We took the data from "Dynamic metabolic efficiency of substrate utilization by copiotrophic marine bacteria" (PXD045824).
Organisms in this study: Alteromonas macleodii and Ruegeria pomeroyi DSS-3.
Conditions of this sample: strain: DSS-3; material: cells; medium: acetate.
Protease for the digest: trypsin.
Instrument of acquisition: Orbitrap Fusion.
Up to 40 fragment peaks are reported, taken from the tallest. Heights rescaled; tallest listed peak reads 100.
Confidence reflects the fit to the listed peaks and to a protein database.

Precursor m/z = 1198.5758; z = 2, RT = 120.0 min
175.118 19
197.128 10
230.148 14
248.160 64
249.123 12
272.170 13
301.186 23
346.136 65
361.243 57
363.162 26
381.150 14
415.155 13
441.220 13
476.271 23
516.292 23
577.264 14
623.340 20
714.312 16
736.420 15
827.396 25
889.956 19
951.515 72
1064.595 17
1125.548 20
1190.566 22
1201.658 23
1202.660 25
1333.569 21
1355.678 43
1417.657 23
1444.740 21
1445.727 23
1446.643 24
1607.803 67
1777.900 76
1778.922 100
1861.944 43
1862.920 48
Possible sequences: {"SSNGC[Carbamidomethyl]IGLYNEHISQLFDLTK": "high, 99%"}
Chemical formula: C104H162N28O35S
Theoretical neutral mass: 2395.1478 Da
Mass error: -4.5 ppm
Intensity explained: 51%
Backbone bonds with an ion: 12 of 20
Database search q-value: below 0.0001
Source protein: ErfK/YbiS/YcfS/YnhG family protein/Tat domain protein (SPO0075, Q5LWL8)
Residues: 180-200
Organism: Ruegeria pomeroyi
Measured neutral mass: 2395.137 Da
Identified fragments:
- 1777.90: y15
- 951.52: y8
- 1607.80: y13
- 346.14: b4
- 248.16: y2
- 361.24: y3
- 1202.66: y10 13C
- 1201.66: y10
- 476.27: y4
- 1444.74: y12
- 623.34: y5
- 1064.60: y9
- 714.31: b13-H2O++
- 736.42: y6
- 230.15: y2-H2O
- 381.15: internal NEH